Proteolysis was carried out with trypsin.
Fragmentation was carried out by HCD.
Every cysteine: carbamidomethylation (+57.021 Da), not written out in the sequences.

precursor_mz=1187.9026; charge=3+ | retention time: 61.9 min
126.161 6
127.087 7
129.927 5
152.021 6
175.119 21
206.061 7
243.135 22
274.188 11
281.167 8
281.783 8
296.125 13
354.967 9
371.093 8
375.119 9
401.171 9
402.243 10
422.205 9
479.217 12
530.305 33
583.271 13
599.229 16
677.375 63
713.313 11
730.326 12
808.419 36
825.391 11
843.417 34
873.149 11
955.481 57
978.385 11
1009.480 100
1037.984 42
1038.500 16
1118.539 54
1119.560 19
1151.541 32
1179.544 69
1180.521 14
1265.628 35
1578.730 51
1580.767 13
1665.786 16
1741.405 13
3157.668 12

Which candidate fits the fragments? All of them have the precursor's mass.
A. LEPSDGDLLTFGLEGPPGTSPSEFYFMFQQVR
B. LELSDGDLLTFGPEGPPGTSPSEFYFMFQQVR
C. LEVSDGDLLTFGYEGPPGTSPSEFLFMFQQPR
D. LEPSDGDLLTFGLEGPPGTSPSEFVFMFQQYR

(B)
How many b and y ions match? 14 for A, 17 for B, 2 for C and 8 for D.

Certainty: almost certain, 99%
Marked peaks:
1009.480: y17++
1179.544: y21++
677.375: y5
955.481: y7
1118.539: y8
1578.730: y12
1037.984: y18++
808.419: y6
1265.628: y9
843.417: b8
530.305: y4
243.135: b2
175.119: y1
1665.786: y13
730.326: b7
825.391: b8-H2O
274.188: y2
402.243: y3